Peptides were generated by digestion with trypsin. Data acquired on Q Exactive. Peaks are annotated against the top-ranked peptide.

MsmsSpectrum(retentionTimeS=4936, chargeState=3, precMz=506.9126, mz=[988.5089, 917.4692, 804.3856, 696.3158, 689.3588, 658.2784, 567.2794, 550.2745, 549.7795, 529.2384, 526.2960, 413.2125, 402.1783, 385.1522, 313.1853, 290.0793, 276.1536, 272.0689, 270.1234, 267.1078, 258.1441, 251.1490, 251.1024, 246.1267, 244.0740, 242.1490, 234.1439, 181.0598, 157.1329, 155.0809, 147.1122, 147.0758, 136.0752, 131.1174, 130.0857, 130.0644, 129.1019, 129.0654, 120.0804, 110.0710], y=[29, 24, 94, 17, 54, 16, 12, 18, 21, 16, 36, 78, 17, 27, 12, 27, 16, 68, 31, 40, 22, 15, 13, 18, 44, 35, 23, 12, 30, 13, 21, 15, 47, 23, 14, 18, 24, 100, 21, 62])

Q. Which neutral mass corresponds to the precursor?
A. With 1.00728 as the proton mass, (m/z − 1.00728) × 3 = 1517.716 Da.

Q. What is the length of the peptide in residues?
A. Number of residues: 12.

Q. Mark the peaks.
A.
- y1 +K, 147.1122
- y2 +E, 276.1536
- y3 +H, 413.2125
- y4 +L, 526.2960
- y5 +Y, 689.3588
- y6 +D, 804.3856
- y7 +L, 917.4692
- y8 +A, 988.5089
- b2 +EC(+57.02), 290.0793
- y1-H2O, 129.1019
- y1-NH3, 130.0857
- y2-H2O, 258.1441
- y9-H2O++, 549.7795
- y9-NH3++, 550.2745
- b2-H2O, 272.0689
- b3-H2O, 385.1522
- internal LQ, 242.1490
- internal LH, 251.1490
- internal HE, 267.1078
- internal LQA, 313.1853
- internal C(+57.02)LQ, 402.1783
- internal DYLH, 529.2384
- immonium H, 110.0710
- immonium Y, 136.0752

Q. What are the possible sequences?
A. EC(+57.02)LQALDYLHEK, probability 99%

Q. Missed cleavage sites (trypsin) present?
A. Missed sites: 0.